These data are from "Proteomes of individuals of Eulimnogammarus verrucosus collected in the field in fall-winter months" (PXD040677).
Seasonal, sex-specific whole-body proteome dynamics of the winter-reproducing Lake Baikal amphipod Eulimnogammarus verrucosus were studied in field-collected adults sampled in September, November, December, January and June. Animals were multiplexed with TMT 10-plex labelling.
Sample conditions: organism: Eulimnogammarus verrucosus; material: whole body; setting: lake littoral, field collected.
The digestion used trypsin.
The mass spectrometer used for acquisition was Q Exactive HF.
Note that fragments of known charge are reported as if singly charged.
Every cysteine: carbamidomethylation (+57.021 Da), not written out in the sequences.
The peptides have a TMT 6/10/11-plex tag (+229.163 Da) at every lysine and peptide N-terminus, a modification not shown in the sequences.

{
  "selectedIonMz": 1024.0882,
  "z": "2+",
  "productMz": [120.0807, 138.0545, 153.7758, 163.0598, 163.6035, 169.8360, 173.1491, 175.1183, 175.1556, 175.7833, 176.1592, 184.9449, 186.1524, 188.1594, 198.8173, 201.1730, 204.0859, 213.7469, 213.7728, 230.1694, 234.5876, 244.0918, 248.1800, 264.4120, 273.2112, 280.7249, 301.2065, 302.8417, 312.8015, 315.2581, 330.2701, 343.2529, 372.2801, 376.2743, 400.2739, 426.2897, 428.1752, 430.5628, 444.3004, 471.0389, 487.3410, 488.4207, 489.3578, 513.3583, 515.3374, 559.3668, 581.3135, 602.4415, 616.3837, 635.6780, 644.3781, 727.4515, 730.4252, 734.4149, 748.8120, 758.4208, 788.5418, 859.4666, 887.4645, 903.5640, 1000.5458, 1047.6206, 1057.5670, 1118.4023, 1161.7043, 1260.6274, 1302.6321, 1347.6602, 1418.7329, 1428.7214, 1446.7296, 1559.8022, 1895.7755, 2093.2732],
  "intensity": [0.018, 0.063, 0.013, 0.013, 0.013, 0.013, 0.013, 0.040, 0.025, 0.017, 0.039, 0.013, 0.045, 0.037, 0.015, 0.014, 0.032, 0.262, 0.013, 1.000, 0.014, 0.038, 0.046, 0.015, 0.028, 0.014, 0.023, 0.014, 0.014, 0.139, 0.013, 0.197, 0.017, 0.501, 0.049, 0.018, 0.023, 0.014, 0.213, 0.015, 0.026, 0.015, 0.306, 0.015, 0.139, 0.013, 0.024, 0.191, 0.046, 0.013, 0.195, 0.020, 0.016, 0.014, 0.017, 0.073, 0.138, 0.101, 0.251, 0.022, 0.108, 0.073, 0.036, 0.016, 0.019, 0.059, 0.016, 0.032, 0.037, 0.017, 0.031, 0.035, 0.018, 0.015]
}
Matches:
1. LTAENELGSDSVIIK: 99%
Mods: only the fixed ones | Formula: C84[13C]8H157N19[15N]2O30 | Theoretical neutral mass: 2046.1614 Da | Bonds covered: 13 of 14 | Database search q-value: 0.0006
Ion assignments: 376.2743 (y1+); 489.3578 (y2+); 602.4415 (y3+); 788.5418 (y5+); 903.5640 (y6+); 1047.6206 (y8+); 343.2529 (b1+); 444.3004 (b2+); 515.3374 (b3+); 644.3781 (b4+); 758.4208 (b5+); 887.4645 (b6+); 1000.5458 (b7+); 1057.5670 (b8+); 426.2897 (b2-H2O+); 315.2581 (a1+); 487.3410 (a3+); 616.3837 (a4+); 730.4252 (a5+); 859.4666 (a6+); 244.0918 (int. EN); 230.1694 (whole tag)